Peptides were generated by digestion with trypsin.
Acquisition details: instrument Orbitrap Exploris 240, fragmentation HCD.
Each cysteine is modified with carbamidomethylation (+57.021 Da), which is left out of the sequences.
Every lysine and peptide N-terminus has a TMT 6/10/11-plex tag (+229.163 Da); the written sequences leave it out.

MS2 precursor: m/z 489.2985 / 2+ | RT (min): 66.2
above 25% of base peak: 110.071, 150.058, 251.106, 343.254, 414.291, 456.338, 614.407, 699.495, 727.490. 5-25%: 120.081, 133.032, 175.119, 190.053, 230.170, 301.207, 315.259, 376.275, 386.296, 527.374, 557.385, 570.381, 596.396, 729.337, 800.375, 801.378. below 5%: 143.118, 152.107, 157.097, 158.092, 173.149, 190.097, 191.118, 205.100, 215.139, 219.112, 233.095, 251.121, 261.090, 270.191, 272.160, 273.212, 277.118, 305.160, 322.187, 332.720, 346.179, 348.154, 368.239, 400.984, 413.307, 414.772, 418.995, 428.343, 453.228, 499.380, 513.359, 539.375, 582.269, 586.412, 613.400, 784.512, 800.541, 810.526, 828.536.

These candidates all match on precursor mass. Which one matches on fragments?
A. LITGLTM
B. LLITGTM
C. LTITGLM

A, that is, LITGLTM. Ion matches (b and y): 8 for A, 6 for B and 4 for C.

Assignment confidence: 95%
Peaks accounted for:
150.058 → y1
215.139 → int. IT
230.170 → tag ion
233.095 → y2-H2O
251.106 → y2
272.160 → int. ITG
315.259 → a1
343.254 → b1
346.179 → y3-H2O
428.343 → a2
456.338 → b2
539.375 → b3-H2O
557.385 → b3
586.412 → a4
596.396 → b4-H2O
614.407 → b4
699.495 → a5
727.490 → b5
800.541 → a6
810.526 → b6-H2O
828.536 → b6